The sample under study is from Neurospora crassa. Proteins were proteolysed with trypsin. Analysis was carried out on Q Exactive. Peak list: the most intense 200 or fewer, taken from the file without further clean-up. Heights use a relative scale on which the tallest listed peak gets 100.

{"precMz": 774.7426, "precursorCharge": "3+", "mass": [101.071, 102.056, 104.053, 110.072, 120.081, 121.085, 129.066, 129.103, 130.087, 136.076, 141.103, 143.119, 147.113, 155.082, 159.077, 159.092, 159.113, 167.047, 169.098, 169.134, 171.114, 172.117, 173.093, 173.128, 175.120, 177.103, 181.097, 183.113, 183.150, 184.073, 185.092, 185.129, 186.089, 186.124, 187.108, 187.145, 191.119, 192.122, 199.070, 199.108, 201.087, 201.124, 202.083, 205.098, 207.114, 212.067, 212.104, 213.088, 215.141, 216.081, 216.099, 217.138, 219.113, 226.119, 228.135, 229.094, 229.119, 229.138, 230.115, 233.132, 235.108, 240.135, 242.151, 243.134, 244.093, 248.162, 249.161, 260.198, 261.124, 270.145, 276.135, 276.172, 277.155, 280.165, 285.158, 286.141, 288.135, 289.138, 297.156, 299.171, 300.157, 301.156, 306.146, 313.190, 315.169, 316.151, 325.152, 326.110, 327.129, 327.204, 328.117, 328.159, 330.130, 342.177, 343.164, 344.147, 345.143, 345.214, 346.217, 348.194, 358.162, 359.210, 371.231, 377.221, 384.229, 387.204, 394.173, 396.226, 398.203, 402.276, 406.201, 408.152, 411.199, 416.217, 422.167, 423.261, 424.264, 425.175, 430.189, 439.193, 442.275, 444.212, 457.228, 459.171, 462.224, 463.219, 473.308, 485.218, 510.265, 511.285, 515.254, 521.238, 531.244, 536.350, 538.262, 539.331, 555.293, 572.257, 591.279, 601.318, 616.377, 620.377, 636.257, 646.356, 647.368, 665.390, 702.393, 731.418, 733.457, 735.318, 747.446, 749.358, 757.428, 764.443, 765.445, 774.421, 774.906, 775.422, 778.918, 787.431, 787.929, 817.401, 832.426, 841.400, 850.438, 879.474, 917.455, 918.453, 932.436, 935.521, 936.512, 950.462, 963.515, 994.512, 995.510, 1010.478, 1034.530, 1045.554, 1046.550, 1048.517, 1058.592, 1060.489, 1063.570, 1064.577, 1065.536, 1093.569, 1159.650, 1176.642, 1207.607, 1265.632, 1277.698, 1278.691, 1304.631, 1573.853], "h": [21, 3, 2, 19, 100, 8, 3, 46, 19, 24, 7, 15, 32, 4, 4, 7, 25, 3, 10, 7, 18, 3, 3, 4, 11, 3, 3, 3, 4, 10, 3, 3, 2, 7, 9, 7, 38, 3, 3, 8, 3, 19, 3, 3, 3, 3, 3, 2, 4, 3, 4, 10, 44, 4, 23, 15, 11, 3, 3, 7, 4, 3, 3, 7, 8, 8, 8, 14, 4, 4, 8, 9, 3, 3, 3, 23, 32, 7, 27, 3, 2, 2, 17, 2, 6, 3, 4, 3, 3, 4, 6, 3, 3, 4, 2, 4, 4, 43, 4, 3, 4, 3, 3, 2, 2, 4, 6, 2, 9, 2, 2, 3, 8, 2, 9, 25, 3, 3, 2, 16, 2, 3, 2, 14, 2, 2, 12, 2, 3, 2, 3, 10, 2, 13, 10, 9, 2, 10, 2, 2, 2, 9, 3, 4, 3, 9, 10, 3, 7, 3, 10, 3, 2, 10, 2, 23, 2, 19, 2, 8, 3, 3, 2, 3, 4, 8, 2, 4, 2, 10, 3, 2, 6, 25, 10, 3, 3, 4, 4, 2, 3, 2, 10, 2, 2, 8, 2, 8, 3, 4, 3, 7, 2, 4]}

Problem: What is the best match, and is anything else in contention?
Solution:
* FASVQDTPAQTLQSDIFKPTK - 0.99

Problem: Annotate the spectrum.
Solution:
| m/z | ion |
|---|---|
| 120.081 | imm(F) |
| 129.103 | y(1)-H2O+ |
| 219.113 | b(2)+ |
| 345.214 | y(3)+ |
| 191.119 | a(2)+ |
| 147.113 | y(1)+ |
| 288.135 | b(3)-H2O+ |
| 297.156 | internal PAQ |
| 101.071 | imm(Q) |
| 130.087 | y(1)-NH3+ |
| 306.146 | b(3)+ |
| 473.308 | y(4)+ |
| 1063.570 | y(9)+ |
| 935.521 | y(8)+ |
| 620.377 | y(5)+ |
| 398.203 | internal TPAQ |
| 121.085 | imm(F) isotope |
| 1176.642 | y(10)+ |
| 787.431 | y(14)++ |
| 248.162 | y(2)+ |
| 289.138 | b(3)-H2O+ isotope |
| 733.457 | y(6)+ |
| 315.169 | internal SVQ |
| 270.145 | internal TPA |
| 1573.853 | y(14)+ |
| 1046.550 | y(9)-NH3+ |
| 327.204 | y(3)-H2O+ |
| 387.204 | b(4)-H2O+ |
| 345.143 | internal QDT |
| 1045.554 | y(9)-H2O+ |
| 346.217 | y(3)+ isotope |
| 1277.698 | y(11)+ |
| 444.212 | internal VQDT |
| 515.254 | b(5)-H2O+ |
| 316.151 | internal SDI |
| 192.122 | a(2)+ isotope |
| 327.129 | internal QDT-H2O |
| 749.358 | b(7)+ |
| 787.929 | y(14)++ isotope |
| 1159.650 | y(10)-NH3+ |
| 1064.577 | y(9)+ isotope |
| 343.164 | internal VQD |
| 778.918 | y(14)-NH3++ |
| 463.219 | internal SDIF |
| 511.285 | internal PAQTL |

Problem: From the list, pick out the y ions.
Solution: y1, y2, y3, y4, y5, y6, y8, y9, y10, y11 and y14.